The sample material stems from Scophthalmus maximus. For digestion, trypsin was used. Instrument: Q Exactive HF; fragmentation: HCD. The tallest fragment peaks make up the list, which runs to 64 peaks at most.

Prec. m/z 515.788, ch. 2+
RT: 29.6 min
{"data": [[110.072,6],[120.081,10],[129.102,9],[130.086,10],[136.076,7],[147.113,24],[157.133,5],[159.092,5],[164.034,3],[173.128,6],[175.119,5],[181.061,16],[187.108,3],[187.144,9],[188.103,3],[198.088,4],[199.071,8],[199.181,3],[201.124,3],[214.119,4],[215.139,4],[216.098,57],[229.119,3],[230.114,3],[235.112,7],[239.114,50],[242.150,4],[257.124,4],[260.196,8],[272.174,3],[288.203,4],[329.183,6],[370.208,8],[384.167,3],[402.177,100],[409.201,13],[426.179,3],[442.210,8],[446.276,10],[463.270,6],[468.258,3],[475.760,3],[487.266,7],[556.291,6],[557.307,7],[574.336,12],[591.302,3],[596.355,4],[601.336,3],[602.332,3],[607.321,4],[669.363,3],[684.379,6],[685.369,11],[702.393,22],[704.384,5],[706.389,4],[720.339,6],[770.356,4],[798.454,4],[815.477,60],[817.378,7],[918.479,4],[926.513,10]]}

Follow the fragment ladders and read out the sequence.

The precursor has m/z 515.788 and charge 2+, which gives a neutral mass of 1029.561 Da.

y ladder as read from the C-terminus, with water plus a proton (19.018) as the base:
y1 147.113: +128.095 = K
y2 260.196: +113.083 = L/I
y3 446.276: +186.080 = W
y4 574.336: +128.060 = Q
y5 702.393: +128.057 = Q
y6 815.477: +113.084 = L/I
How far from the last y ion to MH+? 215.09 = a gap, perhaps N + T, or Q + S

b ions: N-terminus first, starting mass one proton (1.007):
b2 216.098: +215.091 = a gap, perhaps N + T, or Q + S
b3 329.183: +113.085 = L/I

Putting the steps together: [215.091 Da]LQQWLK. This is not a full sequence. L is written for L/I.

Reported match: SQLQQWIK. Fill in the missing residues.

Gap 215.091 -> SQ (215.091)
Calculated mass 1029.561 Da; observed 1029.561 Da.

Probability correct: 0.99
Assigned peaks: 129.102 (y1-H2O+) | 130.086 (y1-NH3+) | 147.113 (y1+) | 159.092 (Imm-W) | 188.103 (a2+) | 198.088 (b2-H2O+) | 199.071 (b2-NH3+) | 216.098 (b2+) | 242.150 (int QL) | 257.124 (int QQ) | 260.196 (y2+) | 329.183 (b3+) | 370.208 (int QLQ) | 446.276 (y3+) | 556.291 (int LQQW) | 557.307 (y4-NH3+) | 574.336 (y4+) | 685.369 (y5-NH3+) | 702.393 (y5+) | 798.454 (y6-NH3+) | 815.477 (y6+) | 926.513 (y7-NH3+)
Another precursor seems to contribute: RVPDKPFVVFEGR, charge 3, m/z 515.96; its peaks: 175.119 (y1+) | 468.258 (b4+) | 596.355 (b5+) | 607.321 (y5+) | 706.389 (y6+)